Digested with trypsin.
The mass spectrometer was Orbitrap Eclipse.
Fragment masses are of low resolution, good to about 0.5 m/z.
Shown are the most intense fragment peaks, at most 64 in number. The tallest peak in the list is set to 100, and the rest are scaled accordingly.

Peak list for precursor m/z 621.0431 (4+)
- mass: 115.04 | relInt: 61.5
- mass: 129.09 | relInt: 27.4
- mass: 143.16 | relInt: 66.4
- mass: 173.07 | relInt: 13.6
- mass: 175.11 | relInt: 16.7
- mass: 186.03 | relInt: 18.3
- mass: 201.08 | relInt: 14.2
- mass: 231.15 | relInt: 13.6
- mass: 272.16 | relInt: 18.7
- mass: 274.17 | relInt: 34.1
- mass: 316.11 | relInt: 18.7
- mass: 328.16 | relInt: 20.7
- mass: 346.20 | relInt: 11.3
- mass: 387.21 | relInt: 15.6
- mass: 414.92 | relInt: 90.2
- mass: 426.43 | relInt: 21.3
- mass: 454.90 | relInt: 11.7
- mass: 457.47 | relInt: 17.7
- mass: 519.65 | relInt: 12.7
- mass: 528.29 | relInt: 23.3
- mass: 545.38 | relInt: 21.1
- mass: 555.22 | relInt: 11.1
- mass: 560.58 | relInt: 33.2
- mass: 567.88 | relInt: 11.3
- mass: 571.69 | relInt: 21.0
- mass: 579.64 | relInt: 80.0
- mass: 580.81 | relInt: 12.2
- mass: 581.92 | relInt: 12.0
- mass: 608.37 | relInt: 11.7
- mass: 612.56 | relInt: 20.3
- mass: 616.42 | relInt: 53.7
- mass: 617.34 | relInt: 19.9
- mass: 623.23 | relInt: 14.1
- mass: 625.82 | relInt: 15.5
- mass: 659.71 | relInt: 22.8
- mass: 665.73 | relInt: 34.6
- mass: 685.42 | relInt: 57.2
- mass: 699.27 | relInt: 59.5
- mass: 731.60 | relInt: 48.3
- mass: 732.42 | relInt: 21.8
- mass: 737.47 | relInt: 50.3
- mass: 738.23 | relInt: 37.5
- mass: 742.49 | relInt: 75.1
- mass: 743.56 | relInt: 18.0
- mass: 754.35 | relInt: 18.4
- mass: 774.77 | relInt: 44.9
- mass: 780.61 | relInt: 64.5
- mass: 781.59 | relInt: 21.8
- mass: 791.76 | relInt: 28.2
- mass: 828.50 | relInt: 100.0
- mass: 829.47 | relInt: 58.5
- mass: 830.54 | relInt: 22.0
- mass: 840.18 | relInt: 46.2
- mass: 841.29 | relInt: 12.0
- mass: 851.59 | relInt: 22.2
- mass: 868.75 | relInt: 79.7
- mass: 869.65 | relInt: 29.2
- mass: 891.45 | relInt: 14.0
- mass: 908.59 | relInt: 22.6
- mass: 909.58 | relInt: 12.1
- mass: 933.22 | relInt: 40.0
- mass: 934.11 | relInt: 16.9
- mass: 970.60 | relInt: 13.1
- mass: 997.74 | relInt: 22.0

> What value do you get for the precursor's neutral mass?
Result 2480.143 Da; calc: (m/z − 1.00728) × 4.

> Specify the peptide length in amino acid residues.
Residue count: 24.

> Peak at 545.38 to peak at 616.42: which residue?
Delta = 71.04; match: alanine (A) (residue mass 71.04).

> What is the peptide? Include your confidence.
AAEDTEEGPPDREAGKPDAAAEVR [confident]

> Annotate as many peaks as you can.
a2 = 115.04, b2 = 143.16, y1 = 175.11, b3 = 272.16, y2 = 274.17, b4 = 387.21, y8^2 = 414.92, y15^3 or y5-NH3 = 528.29, y5 = 545.38, y16^3 = 560.58, y17^3 = 579.64, y6 = 616.42, b12-H2O^2 = 625.82, y19^3 = 665.73, y13^2 = 685.42, b13^2 or y20^3 = 699.27, b15-H2O^2 = 754.35, y22^3 = 780.61, y15^2 = 791.76, y8 = 828.50, y8 isotope = 829.47, y16^2 = 840.18, y17^2 = 868.75, y18^2 = 933.22, y19^2 = 997.74

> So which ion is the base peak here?
The signal at m/z 828.50 corresponds to y8, namely the last 8 residues (PDAAAEVR), charge 1+.